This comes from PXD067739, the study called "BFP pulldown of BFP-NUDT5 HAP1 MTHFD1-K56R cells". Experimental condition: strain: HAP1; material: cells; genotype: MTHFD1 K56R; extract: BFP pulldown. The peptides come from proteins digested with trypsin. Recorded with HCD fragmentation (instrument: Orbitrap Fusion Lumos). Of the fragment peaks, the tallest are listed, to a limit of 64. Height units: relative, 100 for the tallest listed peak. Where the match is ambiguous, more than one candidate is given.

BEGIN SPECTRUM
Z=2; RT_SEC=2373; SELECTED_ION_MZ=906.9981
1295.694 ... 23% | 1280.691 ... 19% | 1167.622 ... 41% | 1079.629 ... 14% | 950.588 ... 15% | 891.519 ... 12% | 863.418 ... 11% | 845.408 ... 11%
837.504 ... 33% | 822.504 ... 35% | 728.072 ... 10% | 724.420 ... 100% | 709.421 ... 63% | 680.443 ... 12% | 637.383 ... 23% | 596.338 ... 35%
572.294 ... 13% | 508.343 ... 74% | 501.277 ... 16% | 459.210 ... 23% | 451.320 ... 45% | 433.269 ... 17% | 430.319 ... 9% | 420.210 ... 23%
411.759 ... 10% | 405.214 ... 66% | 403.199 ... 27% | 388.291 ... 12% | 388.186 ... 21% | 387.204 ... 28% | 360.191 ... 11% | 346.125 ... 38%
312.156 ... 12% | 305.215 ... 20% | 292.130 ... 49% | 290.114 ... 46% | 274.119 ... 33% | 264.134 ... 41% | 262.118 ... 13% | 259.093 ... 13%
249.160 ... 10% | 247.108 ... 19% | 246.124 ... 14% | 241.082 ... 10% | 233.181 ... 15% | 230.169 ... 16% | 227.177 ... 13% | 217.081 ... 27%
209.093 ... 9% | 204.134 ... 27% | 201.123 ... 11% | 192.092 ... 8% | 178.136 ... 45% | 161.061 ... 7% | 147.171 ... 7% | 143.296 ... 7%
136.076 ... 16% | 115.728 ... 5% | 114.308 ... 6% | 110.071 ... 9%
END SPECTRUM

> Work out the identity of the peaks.
y1 = 451.320, y2 = 508.343, y3 = 637.383, y4 = 724.420, y5 = 837.504, y6 = 950.588, y7 = 1079.629, y9 = 1295.694, b2 = 292.130, b3 = 405.214, b7 = 863.418, b2-18 = 274.119, b3-18 = 387.204, b3-17 = 388.186, b4-17 = 501.277, b7-18 = 845.408, a2 = 264.134, int(IS) = 201.123, int(SE) = 217.081, int(II) = 227.177, int(EE-18) = 241.082, int(EE) = 259.093, int(SEE) = 346.125, int(ISEE) = 459.210, Imm-Y = 136.076, intact tag = 305.215

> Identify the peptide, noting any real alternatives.
1. QYIISEELISEGK(tmtpro) - high